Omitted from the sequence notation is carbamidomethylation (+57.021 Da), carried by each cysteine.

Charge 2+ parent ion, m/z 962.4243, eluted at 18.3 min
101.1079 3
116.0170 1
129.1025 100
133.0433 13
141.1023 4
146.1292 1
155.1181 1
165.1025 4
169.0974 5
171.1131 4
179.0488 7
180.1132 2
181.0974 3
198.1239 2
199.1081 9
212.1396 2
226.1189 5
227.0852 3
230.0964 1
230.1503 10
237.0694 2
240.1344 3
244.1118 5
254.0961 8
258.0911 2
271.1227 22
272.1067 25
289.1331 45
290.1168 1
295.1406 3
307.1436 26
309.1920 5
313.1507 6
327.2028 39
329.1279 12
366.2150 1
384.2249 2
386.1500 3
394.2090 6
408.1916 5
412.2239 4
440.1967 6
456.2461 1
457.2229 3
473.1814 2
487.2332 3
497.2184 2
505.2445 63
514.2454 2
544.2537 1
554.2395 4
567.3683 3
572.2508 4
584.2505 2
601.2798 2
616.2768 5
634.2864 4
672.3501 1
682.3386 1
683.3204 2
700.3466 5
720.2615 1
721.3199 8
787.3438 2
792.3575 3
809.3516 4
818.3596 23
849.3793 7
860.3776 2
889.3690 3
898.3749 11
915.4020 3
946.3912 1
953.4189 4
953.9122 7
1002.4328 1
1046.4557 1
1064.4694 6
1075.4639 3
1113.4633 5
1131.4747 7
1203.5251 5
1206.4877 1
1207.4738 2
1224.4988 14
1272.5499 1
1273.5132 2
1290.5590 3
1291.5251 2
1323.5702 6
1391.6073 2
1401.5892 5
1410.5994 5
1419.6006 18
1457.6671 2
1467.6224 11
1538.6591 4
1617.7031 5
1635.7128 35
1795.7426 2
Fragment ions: 179.0488: y1+, 307.1436: y2+, 408.1916: y3+, 505.2445: y4+, 634.2864: y5+, 721.3199: y6+, 792.3575: y7+, 849.3793: y8+, 1064.4694: y10+, 1224.4988: y11+, 1323.5702: y12+, 1410.5994: y13+, 1467.6224: y14+, 1538.6591: y15+, 1635.7128: y16+, 818.3596: y16++, 1795.7426: y17+, 898.3749: y17++, 289.1331: b2+, 457.2229: b4+, 514.2454: b5+, 601.2798: b6+, 700.3466: b7+, 860.3776: b8+, 1075.4639: b10+, 1203.5251: b12+, 1290.5590: b13+, 1419.6006: b14+, 1617.7031: b16+, 809.3516: b16++, 290.1168: y2-NH3+, 487.2332: y4-H2O+, 616.2768: y5-H2O+, 946.3912: y9-NH3+, 1046.4557: y10-H2O+, 1206.4877: y11-H2O+, 1207.4738: y11-NH3+, 889.3690: y17-H2O++, 271.1227: b2-H2O+, 272.1067: b2-NH3+, 440.1967: b4-NH3+, 497.2184: b5-NH3+, 584.2505: b6-NH3+, 682.3386: b7-H2O+, 683.3204: b7-NH3+, 1272.5499: b13-H2O+, 1401.5892: b14-H2O+, 101.1079: a1+, 672.3501: a7+, 1391.6073: a14+, 953.4189: parent-H2O++, 953.9122: parent-NH3++, 141.1023: int PA-CO, 169.0974: int PA, 171.1131: int PT-CO, 181.0974: int PT-H2O, 199.1081: int PT, 212.1396: int TK-H2O, 226.1189: int PAG, 230.0964: int CP-CO, 230.1503: int TK, 258.0911: int CP, 309.1920: int PTK-H2O, 313.1507: int PAGS, 327.2028: int PTK, 329.1279: int CPA, 386.1500: int CPAG, 456.2461: int EPTK, 572.2508: int PAGSVC, 133.0433: immonium C(cam)
Candidate peptides:
#1 KCPAGSVCTNGASEPTKC	99%
Mods: only the fixed ones; Monoisotopic mass: 1922.8285 Da; Intensity explained: 75%; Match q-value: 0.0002; Neutral mass: 1922.834 Da; Order taken from the database: T9-N10

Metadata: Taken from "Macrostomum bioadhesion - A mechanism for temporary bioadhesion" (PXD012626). The sample analysed here came from Macrostomum lignano. Conditions of this sample: strain: DV1; material: tail tissue; extract: deglycosylated. Proteolysis: Lys-N. Mass spectrometer Q Exactive, fragmentation HCD.